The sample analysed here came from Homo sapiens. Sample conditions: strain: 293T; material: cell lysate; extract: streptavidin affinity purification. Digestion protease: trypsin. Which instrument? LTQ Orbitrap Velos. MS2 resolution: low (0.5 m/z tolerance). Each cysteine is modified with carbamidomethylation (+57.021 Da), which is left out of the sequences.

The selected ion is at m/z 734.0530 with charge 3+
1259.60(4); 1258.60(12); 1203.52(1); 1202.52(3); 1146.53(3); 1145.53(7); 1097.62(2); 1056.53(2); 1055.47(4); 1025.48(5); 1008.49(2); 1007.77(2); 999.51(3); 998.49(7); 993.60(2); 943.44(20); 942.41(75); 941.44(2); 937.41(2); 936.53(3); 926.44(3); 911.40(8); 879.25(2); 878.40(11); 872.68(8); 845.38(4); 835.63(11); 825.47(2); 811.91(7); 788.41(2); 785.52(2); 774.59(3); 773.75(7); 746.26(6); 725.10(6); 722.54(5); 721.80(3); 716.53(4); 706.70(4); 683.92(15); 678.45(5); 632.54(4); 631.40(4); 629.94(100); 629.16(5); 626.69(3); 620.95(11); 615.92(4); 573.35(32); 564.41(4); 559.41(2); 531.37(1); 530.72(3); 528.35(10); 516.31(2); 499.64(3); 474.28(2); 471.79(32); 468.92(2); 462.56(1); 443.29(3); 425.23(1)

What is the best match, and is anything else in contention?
{"R(+6.02)PTPQDSPIFLPVDDTSFR(+6.02)": 0.99}

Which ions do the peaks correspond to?
629.94	b11²⁺
942.41	y8
573.35	b10²⁺
471.79	y8²⁺
943.44	y8 13C
1258.60	b11
620.95	b11-H2O²⁺
528.35	y9²⁺
911.40	y16-H2O²⁺
1145.53	b10
998.49	b9
746.26	y6
678.45	b12²⁺
1259.60	b11 13C
1055.47	y9
845.38	y7
631.40	y5
1146.53	b10 13C
1202.52	y10
499.64	b9²⁺
443.29	b8²⁺
999.51	b9 13C
785.52	b14²⁺
788.41	b7
1056.53	y9 13C
1203.52	y10 13C

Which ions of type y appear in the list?
y5, y6, y7, y8, y9 and y10.

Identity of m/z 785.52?
m/z 785.52 = b14²⁺; the first 14 residues (RPTPQDSPIFLPVD), charge 2+.

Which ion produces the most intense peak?
Peak m/z 629.94 -> b11²⁺: the first 11 residues (RPTPQDSPIFL), charge 2+.